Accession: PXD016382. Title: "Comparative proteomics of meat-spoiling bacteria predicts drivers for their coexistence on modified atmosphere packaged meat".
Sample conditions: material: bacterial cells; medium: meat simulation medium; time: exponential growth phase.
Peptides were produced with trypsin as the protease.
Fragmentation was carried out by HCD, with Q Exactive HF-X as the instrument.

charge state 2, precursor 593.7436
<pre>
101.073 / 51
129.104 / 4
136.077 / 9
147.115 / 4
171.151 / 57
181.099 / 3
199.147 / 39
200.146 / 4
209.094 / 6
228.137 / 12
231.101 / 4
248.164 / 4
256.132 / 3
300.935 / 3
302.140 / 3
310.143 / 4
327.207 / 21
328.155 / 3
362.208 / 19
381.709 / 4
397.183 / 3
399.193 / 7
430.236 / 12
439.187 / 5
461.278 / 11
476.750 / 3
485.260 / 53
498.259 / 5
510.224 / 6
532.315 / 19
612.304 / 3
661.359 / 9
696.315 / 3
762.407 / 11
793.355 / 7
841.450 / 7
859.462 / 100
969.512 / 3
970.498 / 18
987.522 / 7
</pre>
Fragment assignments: 136.077 is immonium Y; 397.183 is y7²⁺; 510.224 is y4; 793.355 is y7
Leading candidate: YDDPEGDYGR (prob. 60%)